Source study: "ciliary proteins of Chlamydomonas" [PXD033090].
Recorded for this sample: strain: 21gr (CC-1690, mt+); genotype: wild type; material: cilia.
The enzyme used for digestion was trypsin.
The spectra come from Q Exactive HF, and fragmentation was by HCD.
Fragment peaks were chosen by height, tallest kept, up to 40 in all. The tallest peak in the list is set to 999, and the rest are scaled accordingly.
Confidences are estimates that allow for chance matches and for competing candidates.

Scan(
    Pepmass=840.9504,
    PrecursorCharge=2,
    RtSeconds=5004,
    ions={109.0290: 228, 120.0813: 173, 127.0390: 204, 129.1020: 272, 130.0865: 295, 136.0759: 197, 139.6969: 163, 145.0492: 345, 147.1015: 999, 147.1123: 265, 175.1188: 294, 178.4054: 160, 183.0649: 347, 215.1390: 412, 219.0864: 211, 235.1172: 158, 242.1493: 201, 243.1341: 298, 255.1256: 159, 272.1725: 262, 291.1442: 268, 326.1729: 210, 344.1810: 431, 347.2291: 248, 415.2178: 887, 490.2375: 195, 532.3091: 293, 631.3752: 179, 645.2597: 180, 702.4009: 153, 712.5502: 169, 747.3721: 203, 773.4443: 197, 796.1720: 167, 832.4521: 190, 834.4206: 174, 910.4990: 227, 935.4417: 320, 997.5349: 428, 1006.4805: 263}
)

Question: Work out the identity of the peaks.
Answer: 147.1123 y1, 347.2291 y3, 532.3091 y5, 631.3752 y6, 702.4009 y7, 773.4443 y8, 910.4990 y9, 997.5349 y10, 243.1341 b2, 490.2375 b9^2, 129.1020 y1-H2O, 130.0865 y1-NH3, 215.1390 a2, 832.4521 p-NH3^2, 242.1493 internal AAV

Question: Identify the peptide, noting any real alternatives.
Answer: ELAEQLSHAAVANSIK
Est. probability: 0.99

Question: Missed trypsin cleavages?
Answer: Zero missed sites.

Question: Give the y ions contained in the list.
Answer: y1, y3, y5, y6, y7, y8, y9 and y10.